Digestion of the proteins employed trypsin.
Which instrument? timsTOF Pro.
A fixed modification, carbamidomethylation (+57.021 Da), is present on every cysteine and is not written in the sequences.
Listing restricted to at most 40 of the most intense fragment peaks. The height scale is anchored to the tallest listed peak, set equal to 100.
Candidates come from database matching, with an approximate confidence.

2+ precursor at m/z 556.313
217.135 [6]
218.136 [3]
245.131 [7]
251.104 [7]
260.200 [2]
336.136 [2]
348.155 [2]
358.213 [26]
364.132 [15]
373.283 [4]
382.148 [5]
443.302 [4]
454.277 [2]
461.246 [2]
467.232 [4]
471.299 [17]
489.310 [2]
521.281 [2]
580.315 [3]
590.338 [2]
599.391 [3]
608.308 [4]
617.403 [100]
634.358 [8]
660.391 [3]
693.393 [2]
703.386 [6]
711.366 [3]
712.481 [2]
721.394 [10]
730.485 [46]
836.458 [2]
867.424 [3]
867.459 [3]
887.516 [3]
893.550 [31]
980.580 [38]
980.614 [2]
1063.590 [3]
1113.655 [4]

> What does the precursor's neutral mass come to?
1110.611 Da, from (m/z − 1.00728) × 2.

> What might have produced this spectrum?
MSYLPFIIK
Confidence: 99%
Also possible: none found

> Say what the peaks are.
int PF-CO: 217.135
int PF: 245.131
int SY: 251.104
y2: 260.200
int LPF: 358.213
b3-H2O: 364.132
y3: 373.283
b3: 382.148
int LPFI: 471.299
y5: 617.403
y6: 730.485
y7: 893.550
y8: 980.580

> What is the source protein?
Dihydrolipoamide acetyltransferase component of pyruvate dehydrogenase complex (EDS130_LOCUS21296, A0A814QXU2, Adineta ricciae), residues 334 to 342 (not unique: other genes encoding it, 3).

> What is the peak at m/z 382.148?
The m/z 382.148 peak is b3, meaning the first 3 residues (MSY), charge 1+.